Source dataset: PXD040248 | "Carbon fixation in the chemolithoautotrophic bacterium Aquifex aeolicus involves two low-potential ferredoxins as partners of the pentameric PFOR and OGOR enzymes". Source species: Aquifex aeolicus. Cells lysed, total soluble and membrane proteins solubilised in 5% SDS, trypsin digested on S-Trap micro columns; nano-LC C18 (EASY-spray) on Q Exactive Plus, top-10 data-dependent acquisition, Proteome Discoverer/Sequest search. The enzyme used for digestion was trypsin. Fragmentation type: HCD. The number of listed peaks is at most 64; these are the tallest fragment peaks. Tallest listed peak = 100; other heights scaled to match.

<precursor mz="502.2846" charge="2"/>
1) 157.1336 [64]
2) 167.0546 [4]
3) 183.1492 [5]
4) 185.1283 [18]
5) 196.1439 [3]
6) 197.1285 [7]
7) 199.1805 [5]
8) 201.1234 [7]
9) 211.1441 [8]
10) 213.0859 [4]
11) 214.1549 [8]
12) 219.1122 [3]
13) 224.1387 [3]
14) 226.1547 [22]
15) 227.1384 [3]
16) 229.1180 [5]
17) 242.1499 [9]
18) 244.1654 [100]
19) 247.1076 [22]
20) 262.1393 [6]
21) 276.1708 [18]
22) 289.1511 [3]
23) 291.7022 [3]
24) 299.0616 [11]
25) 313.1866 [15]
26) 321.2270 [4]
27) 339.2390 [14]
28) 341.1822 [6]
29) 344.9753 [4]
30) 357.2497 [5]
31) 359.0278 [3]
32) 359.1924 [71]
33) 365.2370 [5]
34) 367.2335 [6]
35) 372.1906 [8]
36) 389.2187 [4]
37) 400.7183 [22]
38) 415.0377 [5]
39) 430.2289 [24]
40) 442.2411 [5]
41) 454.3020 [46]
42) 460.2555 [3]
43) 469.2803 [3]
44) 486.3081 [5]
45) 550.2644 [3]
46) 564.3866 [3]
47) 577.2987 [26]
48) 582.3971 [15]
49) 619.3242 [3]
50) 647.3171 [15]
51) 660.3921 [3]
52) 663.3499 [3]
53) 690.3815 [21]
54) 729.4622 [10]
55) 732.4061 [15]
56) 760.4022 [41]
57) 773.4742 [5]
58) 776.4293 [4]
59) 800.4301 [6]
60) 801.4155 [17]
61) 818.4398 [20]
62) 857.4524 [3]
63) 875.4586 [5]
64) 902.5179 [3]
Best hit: [Gln->pyro-Glu]-QYFKPLPK
Estimated probability: 99%
Theoretical neutral mass: 1002.5539 Da; Precursor error: +0.8 ppm; Intensity explained: 41%; Cleavages seen: 6 of 7; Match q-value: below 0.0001; Protein match: Cytochrome c peroxidase (cpx, O66533); Location: 32-39; Species: Aquifex aeolicus; Neutral mass: 1002.555 Da; Residues the ladder does not order: Q1-Y2
Peak assignments: 226.1547 is y2-H2O+, 227.1384 is y2-NH3+, 244.1654 is y2+, 247.1076 is a2+, 291.7022 is y5++, 339.2390 is y3-H2O+, 357.2497 is y3+, 365.2370 is y6++, 372.1906 is b6-NH3++, 454.3020 is y4+, 486.3081 is internal FKPL, 550.2644 is b4+, 582.3971 is y5+, 619.3242 is a5+, 647.3171 is b5+, 729.4622 is y6+, 732.4061 is a6+, 760.4022 is b6+, 857.4524 is b7+